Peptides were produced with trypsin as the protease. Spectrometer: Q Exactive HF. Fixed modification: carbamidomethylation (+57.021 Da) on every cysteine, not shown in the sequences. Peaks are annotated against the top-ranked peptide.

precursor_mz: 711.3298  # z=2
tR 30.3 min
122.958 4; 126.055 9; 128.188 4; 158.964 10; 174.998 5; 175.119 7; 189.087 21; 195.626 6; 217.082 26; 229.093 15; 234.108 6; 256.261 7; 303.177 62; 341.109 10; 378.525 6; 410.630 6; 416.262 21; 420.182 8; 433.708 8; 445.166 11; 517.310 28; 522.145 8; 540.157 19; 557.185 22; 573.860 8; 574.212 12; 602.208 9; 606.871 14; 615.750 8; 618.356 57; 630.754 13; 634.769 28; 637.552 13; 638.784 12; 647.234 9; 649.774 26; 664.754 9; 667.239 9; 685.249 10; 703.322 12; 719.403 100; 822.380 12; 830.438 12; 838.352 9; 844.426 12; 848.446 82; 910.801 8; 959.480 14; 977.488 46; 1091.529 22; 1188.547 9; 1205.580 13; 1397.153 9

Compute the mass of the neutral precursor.
1420.645 Da, which is the difference m/z − 1.00728 multiplied by 2.

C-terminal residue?
That is arginine (R).

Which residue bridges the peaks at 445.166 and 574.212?
The match is glutamate (E): gap 129.046, residue mass 129.043.

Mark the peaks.
  719.40 y7
  848.45 y8
  303.18 y3
  618.36 y6
  977.49 y9
  517.31 y5
  217.08 b2
  1091.53 y10
  557.19 b5-NH3
  189.09 a2
  416.26 y4
  229.09 internal-NN
  959.48 y9-H2O
  1205.58 y11
  830.44 y8-H2O
  574.21 b5
  445.17 b4
  685.25 b6-H2O
  1188.55 y11-NH3
  175.12 y1

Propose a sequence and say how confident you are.
SENNEETTTIGAR (confidence 99%)

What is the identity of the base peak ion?
The peak at m/z 719.403 comes from y7, that is, the last 7 residues (TTTIGAR), charge 1+.

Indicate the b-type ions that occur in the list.
b2, b4 and b5.